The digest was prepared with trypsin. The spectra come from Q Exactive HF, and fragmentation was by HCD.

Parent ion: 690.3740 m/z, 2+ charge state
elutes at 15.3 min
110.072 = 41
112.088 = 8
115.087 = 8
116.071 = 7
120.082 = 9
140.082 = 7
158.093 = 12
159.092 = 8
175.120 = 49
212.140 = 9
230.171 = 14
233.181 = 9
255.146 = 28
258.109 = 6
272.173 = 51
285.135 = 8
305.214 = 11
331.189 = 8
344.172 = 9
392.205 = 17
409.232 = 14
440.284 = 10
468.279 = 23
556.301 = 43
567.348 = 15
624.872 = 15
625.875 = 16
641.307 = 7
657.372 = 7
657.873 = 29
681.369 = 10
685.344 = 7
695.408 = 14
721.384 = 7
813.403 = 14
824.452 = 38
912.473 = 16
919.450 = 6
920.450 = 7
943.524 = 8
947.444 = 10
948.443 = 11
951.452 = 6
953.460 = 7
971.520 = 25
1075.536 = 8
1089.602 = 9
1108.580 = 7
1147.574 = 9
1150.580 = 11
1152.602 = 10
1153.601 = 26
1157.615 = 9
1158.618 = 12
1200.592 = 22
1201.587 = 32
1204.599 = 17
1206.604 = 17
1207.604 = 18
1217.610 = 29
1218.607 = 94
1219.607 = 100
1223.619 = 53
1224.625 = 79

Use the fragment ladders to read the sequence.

The precursor m/z of 690.3740 at charge 2+ translates to a neutral mass of 1378.733 Da.

Here is the y series, read from the C-terminus and starting from water plus a proton (19.018):
y1 175.120: +156.102 = R
y2 272.173: +97.053 = P
y3 409.232: +137.059 = H
y4 556.301: +147.069 = F
y5 685.344: +129.043 = E
y6 813.403: +128.059 = Q
y7 912.473: +99.070 = V
Mass difference, last y ion to MH+: 467.27 = Y with the terminal +304.21

b series | from N-terminus | start H+ (1.007):
b1 468.279: +467.272 = Y with the terminal +304.21
b2 567.348: +99.069 = V
b3 695.408: +128.060 = Q
b4 824.452: +129.044 = E
b5 971.520: +147.068 = F
b6 1108.580: +137.060 = H
The gap from the last b ion to the whole peptide (MH+, less water) is 253.15, which corresponds to a gap that may be P + R (this step gives no order)

[TMTpro]-YVQEFHPR, calculated mass 1378.732 Da, is the peptide that was matched.

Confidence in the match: 0.99
Ions assigned:
* 175.120 = y1+
* 272.173 = y2+
* 409.232 = y3+
* 556.301 = y4+
* 685.344 = y5+
* 813.403 = y6+
* 912.473 = y7+
* 468.279 = b1+
* 567.348 = b2+
* 695.408 = b3+
* 824.452 = b4+
* 971.520 = b5+
* 1108.580 = b6+
* 158.093 = y1-NH3+
* 255.146 = y2-NH3+
* 392.205 = y3-NH3+
* 440.284 = a1+
* 943.524 = a5+
* 681.369 = parent-H2O++
* 110.072 = imm. H
* 112.088 = imm. R-NH3
* 120.082 = imm. F
* 305.214 = cleaved tag